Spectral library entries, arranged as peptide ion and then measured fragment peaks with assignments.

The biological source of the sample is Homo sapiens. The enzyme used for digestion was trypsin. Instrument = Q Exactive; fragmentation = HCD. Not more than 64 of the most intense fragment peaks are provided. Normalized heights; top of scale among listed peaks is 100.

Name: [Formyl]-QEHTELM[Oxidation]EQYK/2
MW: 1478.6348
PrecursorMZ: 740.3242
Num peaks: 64
102.056 13 immonium E
110.072 100 immonium H
129.066 11 a1
129.103 34 y1-H2O
130.087 23 y1-NH3
136.076 47 immonium Y
147.113 32 y1
157.061 8 b1
210.025 13
213.087 5
213.124 3
221.103 9 internal HT-H2O
226.021 5
239.114 8 internal HT
240.098 6
249.099 5 internal EH-H2O
267.108 9 internal EH
268.093 8 b2-H2O
277.086 3 internal M[Oxidation]E
292.165 5 y2-H2O
310.176 29 y2
341.147 3
377.156 6
395.168 16 a3
405.147 4 internal M[Oxidation]EQ
420.227 5 y3-H2O
421.209 11 y3-NH3
423.163 33 b3
438.234 7 y3
478.203 3
498.229 3
506.198 7 b4-H2O
524.211 18 b4
556.776 8
565.778 6 y9-CH4SO++
567.277 5 y4
588.766 8 y9-H2O++
589.275 3
597.782 3 y9++
635.235 10
650.318 8 y5-CH4SO
653.253 21 b5
699.324 10
708.320 12
708.831 10
714.302 3
731.313 6 prec-H2O++
748.324 8 b6-H2O
763.395 7 y6-CH4SO
766.338 30 b6
831.355 5
849.367 8
892.442 9 y7-CH4SO
913.372 8 b7
956.429 9
960.405 3
978.402 7
993.490 20 y8-CH4SO
1042.415 8 b8
1045.564 17
1057.490 12 y8
1088.458 3
1106.462 5
1153.437 2
Confidence: fairly high

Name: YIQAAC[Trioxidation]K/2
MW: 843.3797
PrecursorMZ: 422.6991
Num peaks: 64
60.046 2
69.071 2
70.066 23
72.082 7
74.061 19
84.046 26 immonium Q-NH3
84.082 19 immonium K-NH3
86.098 100 immonium L/I
91.055 2
101.072 16 immonium Q
102.056 5
105.067 5
119.050 2
120.073 2
120.082 67
120.090 3
129.067 11
129.103 19 y1-H2O
130.087 18 y1-NH3
136.077 100 immonium Y
147.114 41 y1
153.066 2
155.083 2
157.098 6
173.093 2
175.120 10
182.095 2
186.125 2
199.110 5
200.105 2 internal QA
204.135 8
212.105 3
215.140 2
216.099 5
216.136 2
223.073 2
227.104 2
233.166 18
240.100 7
242.151 2 internal IQ
249.161 51 a2
253.133 6
271.141 5 internal QAA
279.657 2
287.172 2
296.175 9
298.108 40 y2
305.184 3
327.131 2
364.355 2
369.148 14 y3
402.374 2
406.232 2
440.183 8 y4
458.228 8
462.249 2
469.245 2
475.254 7
505.274 5
550.226 2
551.214 2 y5-NH3
576.313 3
588.343 2
661.320 2
Confidence: fairly high